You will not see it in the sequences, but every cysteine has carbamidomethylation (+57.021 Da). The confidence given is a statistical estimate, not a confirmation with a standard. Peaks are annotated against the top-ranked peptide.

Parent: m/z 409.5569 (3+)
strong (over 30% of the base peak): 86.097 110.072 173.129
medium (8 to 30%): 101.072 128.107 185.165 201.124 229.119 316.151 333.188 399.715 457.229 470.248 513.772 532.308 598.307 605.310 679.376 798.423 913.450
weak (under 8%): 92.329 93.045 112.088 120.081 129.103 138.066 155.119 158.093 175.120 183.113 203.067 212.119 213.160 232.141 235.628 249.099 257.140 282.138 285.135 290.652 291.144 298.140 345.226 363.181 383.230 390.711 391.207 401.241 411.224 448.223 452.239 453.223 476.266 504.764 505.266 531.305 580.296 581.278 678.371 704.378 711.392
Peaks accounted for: 175.120 [y1 +R]; 232.141 [y2 +G]; 333.188 [y3 +T]; 470.248 [y4 +H]; 235.628 [y4^2+]; 598.307 [y5 +Q]; 711.392 [y6 +L]; 798.423 [y7 +S]; 399.715 [y7^2+]; 913.450 [y8 +D]; 457.229 [y8^2+]; 513.772 [y9^2+ +L]; 201.124 [b2 +TV]; 158.093 [y1-17]; 452.239 [y4-18]; 453.223 [y4-17]; 580.296 [y5-18]; 581.278 [y5-17]; 290.652 [y5-18^2+]; 291.144 [y5-17^2+]; 390.711 [y7-18^2+]; 448.223 [y8-18^2+]; 504.764 [y9-18^2+]; 183.113 [b2-18]; 411.224 [b4-18]; 173.129 [a2]; 185.165 [int VL-28]; 203.067 [int DS]; 213.160 [int VL]; 229.119 [int LD]; 298.140 [int LDS-18]; 316.151 [int LDS]; 86.097 [immonium L/I]; 101.072 [immonium Q]; 110.072 [immonium H]; 112.088 [immonium R-17]; 505.266 [y9-18^2+ isotope]
Putative peptide: TVLDSLQHTGR [confident]
Modified residues: none
Elemental formula: C51H87N17O18
Mass error: +6.0 ppm
Bonds covered: 9 of 10
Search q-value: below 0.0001

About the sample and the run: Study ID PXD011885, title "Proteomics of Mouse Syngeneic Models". Organism of origin: Mus musculus. Sample conditions: strain: EL4; tumor type: T cell lymphoma; extract: membrane-enriched fraction. Enzyme used for proteolysis: trypsin. Setup: Q Exactive, HCD.